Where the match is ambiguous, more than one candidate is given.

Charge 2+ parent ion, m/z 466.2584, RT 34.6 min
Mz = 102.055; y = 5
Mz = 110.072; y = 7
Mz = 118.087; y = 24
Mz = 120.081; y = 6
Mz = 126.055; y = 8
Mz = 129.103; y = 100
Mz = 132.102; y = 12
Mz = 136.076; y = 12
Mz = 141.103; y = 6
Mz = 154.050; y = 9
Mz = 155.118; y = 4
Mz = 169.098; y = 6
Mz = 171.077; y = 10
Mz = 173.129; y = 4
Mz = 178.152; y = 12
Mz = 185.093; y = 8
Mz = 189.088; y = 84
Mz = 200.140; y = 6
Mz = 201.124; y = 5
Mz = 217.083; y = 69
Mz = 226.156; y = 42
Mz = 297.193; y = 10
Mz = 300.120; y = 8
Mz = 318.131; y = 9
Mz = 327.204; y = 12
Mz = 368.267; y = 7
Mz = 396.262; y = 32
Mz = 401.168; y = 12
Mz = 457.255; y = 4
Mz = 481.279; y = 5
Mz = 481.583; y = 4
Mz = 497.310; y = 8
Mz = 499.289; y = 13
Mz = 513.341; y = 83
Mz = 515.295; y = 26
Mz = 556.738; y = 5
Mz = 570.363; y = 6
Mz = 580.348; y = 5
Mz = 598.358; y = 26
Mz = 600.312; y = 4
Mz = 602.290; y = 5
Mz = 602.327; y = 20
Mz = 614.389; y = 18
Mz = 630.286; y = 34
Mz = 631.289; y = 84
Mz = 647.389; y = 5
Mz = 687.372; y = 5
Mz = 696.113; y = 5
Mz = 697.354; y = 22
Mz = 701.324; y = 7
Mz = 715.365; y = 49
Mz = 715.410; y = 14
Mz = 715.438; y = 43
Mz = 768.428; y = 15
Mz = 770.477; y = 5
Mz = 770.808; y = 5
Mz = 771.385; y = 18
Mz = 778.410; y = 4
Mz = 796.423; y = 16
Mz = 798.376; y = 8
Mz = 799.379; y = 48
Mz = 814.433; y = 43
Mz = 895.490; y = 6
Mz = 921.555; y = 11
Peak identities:
118.09  y1 +V
513.34  y5
614.39  y6 +T
715.44  y7 +T
217.08  b2 +SE
318.13  b3 +T
715.37  b7
814.43  b8 +V
300.12  b3-H2O
401.17  b4-H2O
697.35  b7-H2O
796.42  b8-H2O
189.09  a2
687.37  a7
457.26  p-H2O++
200.14  int KA
226.16  int PK
297.19  int PKA
327.20  int TPK
396.26  int PKAV
102.06  immonium E
Matches:
#1 SETTPKAVV | 0.99
Mods: none
Formula: C40H70N10O15
Calculated monoisotopic mass: 930.5022 Da
Precursor mass error: +0.0 ppm
Bonds covered: 5 of 8
Protein match: E3 SUMO-protein ligase RanBP2 (RANBP2, P49792)
Location: 2501-2509
Precursor neutral mass: 930.502 Da
Residues whose order the peaks leave open: S1-E2, P5-A7

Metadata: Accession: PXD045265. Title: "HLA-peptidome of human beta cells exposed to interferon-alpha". Sampled organism(s): Homo sapiens. Recorded for this sample: strain: ECN90 beta-cell line; material: pancreatic beta cells; treatment: interferon-alpha; fraction: even HPLC fractions pool. Digestion: none; peptides measured without protease treatment. The mass spectrometer was Q Exactive HF.